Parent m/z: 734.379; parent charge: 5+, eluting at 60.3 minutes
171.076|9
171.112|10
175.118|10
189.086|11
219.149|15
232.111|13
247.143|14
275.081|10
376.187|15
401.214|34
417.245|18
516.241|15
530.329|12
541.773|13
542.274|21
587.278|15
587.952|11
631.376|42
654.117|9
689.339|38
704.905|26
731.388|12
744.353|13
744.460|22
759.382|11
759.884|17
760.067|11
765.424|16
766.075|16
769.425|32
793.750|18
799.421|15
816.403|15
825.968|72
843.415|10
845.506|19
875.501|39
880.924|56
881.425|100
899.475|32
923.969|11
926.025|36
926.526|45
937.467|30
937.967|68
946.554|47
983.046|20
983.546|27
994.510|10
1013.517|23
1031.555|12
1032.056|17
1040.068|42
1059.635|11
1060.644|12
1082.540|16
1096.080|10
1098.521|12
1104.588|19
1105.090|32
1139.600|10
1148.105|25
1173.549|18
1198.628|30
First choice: AVYAHFPINC[+57.0215]VTSENNTVIEIRNFLGEKYIR
Posterior probability: 0.99
Modified residues: carbamidomethylation on C10 | Molecular formula: C165H255N45O48S | Theoretical neutral mass: 3666.8617 Da | Intensity explained: 46% | Cleavages seen: 18 of 30 | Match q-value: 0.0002 | Protein: Large ribosomal subunit protein uL6 (RpL9, P50882) | Organism: Drosophila melanogaster | Neutral mass: 3666.859 Da
Assignments:
ion	m/z
y1	175.118
y6	765.424
y11++	704.905
y12++	769.425
y13++	825.968
y14++	875.501
y15++	926.025
y16++	983.046
y17++	1040.068
y18++	1104.588
y19++	1148.105
y20++	1198.628
y20+++	799.421
b2	171.112
b5	542.274
b6	689.339
b8	899.475
b9	1013.517
b10	1173.549
b10++	587.278
y17-NH3++	1031.555
y18-NH3++	1096.080
y15++ iso1	926.526
y16++ iso1	983.546
y17-NH3++ iso1	1032.056
y18++ iso1	1105.090

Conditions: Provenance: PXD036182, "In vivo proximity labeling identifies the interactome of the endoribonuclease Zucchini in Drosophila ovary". Sample source (organism): Drosophila melanogaster. Conditions of this sample: material: ovary; extract: streptavidin-enriched biotinylated peptides. Proteins were proteolysed with trypsin. MS/MS on Orbitrap Eclipse, fragmentation by HCD.